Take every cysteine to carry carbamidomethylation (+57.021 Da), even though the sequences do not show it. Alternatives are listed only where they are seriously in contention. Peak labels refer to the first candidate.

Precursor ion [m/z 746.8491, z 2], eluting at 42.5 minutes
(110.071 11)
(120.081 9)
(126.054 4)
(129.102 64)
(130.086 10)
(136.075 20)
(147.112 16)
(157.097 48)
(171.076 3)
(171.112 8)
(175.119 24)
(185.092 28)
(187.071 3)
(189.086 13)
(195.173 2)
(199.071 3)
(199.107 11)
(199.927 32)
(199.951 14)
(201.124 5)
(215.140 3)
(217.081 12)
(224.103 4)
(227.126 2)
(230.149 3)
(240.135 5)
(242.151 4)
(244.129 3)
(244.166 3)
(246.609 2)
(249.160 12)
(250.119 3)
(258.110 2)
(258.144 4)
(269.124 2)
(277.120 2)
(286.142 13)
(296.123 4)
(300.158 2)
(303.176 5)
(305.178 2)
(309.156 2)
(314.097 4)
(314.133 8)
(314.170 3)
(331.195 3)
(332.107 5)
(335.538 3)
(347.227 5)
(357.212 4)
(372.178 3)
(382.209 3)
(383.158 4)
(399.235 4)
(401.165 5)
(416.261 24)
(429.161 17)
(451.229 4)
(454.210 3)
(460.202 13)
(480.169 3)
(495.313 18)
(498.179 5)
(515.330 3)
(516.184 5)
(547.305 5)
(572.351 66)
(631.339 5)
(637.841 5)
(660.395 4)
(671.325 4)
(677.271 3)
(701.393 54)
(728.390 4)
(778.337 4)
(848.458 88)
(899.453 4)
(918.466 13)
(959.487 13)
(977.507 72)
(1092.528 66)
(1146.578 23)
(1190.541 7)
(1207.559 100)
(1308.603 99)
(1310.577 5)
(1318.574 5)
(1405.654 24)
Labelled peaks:
175.119: y1
303.176: y2
416.261: y3
515.330: y4
572.351: y5
701.393: y6
848.458: y7
977.507: y8
1092.528: y9
1207.559: y10
1308.603: y11
1405.654: y12
185.092: b2
286.142: b3
401.165: b4
1318.574: b12
399.235: y3-17
959.487: y8-18
383.158: b4-18
498.179: b5-18
157.097: a2
258.144: a3
171.112: internal PT-28
187.071: internal EG
189.086: internal TD-28
199.071: internal TD-18
199.107: internal PT
217.081: internal TD
242.151: internal LQ
277.120: internal EF
296.123: internal PTD-18
314.097: internal TDD-18
314.133: internal PTD
332.107: internal TDD
429.161: internal PTDD
120.081: imm. F
Best match: SPTDDEFEGVLQR, 0.99
PTMs: none
Molecular formula: C63H97N17O25
Monoisotopic mass: 1491.6842 Da
Precursor error: -0.3 ppm
Share of listed intensity explained: 69%
Precursor neutral mass: 1491.684 Da
Stretches of unproven order: none

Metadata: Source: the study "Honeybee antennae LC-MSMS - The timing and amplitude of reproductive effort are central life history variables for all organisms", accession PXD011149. The sample analysed here came from Apis mellifera. The proteins had been digested by trypsin. Analysis was carried out on Q Exactive.